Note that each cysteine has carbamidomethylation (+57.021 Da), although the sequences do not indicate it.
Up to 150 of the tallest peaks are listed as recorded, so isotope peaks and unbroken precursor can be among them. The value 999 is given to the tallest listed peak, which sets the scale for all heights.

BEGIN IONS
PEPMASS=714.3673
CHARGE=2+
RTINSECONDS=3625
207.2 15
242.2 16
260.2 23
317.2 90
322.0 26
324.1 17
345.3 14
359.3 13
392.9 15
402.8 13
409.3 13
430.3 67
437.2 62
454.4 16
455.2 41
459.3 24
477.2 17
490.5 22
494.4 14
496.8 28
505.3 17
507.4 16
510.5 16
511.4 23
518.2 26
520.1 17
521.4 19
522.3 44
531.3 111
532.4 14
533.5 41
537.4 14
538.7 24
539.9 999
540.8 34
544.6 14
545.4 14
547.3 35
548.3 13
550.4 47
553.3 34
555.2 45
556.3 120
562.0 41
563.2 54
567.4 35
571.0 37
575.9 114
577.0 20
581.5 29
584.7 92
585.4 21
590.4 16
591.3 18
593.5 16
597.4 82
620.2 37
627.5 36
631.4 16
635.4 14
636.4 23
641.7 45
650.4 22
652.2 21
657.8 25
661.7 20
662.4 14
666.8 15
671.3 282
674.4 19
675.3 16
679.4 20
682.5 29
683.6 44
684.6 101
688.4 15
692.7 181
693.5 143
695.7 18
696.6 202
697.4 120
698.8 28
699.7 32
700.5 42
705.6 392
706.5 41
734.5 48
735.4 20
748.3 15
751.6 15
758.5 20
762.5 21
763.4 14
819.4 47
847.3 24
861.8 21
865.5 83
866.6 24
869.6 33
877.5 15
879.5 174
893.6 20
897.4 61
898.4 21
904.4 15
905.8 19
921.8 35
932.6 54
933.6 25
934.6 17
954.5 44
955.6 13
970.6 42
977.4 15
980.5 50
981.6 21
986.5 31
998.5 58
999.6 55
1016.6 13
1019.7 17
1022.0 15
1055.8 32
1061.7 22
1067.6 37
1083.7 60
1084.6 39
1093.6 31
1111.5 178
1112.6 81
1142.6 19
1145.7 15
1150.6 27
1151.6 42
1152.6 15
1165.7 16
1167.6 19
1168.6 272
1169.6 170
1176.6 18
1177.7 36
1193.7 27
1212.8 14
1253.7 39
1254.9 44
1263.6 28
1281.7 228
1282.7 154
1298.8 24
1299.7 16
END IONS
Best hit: SFDGRGNYTLGIK, 0.99
Precursor mass error: -0.3 ppm | Backbone bonds with an ion: 11 of 12 | Source protein: Large ribosomal subunit protein uL5 (rplE, P12877) | Location: 121-133 | Measured neutral mass: 1426.720 Da
Fragment ions:
y2 260.2
y3 317.2
y4 430.3
y5 531.3
y8 865.5
y10^2 539.9
y11 1193.7
y11^2 597.4
y12^2 671.3
b5 563.2
b6 620.2
b7 734.5
b8 897.4
b9 998.5
b10 1111.5
b10^2 556.3
b11 1168.6
b11^2 584.7
b12 1281.7
b9-H2O 980.5
b10-H2O 1093.6
b11-H2O 1150.6
b11-H2O^2 575.9
b12-H2O 1263.6
p-H2O^2 705.6
y5 13C 532.4
b7 13C 735.4
y8 13C 866.6
b8 13C 898.4
b9-H2O 13C 981.6
b10 13C 1112.6
b11 13C 1169.6
b12 13C 1282.7

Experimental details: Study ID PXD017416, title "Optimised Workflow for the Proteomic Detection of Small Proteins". Source species: Bacillus subtilis subsp. subtilis str. 168. Recorded for this sample: strain: 168 trp+; material: cells; extract: Lys-C digest; method: LTQ Orbitrap Elite, CID. MS2 fragmentation method: CID. Fragment m/z values are accurate only to about 0.5.